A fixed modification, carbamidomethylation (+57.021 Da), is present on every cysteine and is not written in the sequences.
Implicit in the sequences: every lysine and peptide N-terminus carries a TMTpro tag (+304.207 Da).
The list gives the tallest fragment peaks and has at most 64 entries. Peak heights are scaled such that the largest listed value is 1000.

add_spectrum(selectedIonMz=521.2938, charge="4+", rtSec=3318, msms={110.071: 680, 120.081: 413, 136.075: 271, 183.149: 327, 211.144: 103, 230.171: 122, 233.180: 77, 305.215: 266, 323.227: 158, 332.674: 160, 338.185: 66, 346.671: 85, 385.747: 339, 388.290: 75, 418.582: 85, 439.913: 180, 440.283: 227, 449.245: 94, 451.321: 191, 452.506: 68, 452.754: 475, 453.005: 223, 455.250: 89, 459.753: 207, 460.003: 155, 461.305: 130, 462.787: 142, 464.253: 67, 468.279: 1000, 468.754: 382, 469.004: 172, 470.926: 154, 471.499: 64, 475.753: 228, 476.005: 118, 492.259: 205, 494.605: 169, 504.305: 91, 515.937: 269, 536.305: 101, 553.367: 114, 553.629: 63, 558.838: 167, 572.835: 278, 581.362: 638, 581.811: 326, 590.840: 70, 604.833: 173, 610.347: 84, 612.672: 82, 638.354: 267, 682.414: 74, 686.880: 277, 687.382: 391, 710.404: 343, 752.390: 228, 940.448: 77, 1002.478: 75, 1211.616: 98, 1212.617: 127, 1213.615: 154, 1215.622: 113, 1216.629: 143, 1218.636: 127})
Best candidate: YLEPLYNDYRK
Chance of being right: 0.99
Formula: C85[13C]14H150N18[15N]4O26
Monoisotopic mass: 2081.1443 Da
Precursor error: +0.9 ppm
Source protein: Pre-mRNA-splicing factor 38A (PRPF38A, Q8NAV1)
Position in protein: 119-129
Species: Homo sapiens
Annotation:
136.075: imm. Y
305.215: cleaved tag
385.747: y3++
440.283: a1+
451.321: y1+
468.279: b1+
553.367: a2+
581.362: b2+
581.811: y6++
638.354: y7++
682.414: a3+
686.880: y8++
687.382: y8++ iso1
710.404: b3+

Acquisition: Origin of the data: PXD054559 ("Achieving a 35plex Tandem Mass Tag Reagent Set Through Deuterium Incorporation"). The sample derives from Homo sapiens. Experimental condition: material: cells. Protease used: trypsin. Peptide fragmentation: HCD.